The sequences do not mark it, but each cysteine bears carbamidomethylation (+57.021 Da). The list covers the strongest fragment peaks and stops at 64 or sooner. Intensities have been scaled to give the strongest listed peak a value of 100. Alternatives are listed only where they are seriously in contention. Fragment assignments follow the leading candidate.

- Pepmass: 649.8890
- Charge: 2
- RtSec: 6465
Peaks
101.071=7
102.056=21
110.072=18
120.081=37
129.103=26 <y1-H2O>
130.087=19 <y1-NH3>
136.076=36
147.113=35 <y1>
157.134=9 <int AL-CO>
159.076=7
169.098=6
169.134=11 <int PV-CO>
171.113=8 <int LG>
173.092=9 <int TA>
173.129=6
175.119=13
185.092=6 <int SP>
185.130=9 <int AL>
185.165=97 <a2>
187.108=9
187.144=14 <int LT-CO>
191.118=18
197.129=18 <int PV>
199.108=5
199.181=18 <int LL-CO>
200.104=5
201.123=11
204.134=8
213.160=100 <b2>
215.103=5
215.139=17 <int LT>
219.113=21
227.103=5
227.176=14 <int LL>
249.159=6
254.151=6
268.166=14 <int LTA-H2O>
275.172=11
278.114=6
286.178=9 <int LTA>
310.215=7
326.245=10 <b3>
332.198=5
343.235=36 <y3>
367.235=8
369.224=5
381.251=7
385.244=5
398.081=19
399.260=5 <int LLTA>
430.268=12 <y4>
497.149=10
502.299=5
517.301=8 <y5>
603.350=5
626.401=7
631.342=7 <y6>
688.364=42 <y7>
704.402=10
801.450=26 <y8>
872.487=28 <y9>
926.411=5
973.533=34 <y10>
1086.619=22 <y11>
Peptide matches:
- VLLTALGNSSPVK | almost certain, 99%
Theoretical neutral mass: 1297.7606 Da | Matched intensity: 64% | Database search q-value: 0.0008 | Protein match: Peptidase M16 N-terminal domain-containing protein (ucr-2.2, Q22370) | Position in protein: 272-284 | Species: Caenorhabditis elegans | Specificity: one end was not made by the enzyme

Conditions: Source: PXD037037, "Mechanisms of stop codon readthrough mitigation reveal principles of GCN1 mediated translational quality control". Species listed for the study: Caenorhabditis elegans and Homo sapiens. Proteolysis: trypsin. Measured on Q Exactive HF (HCD).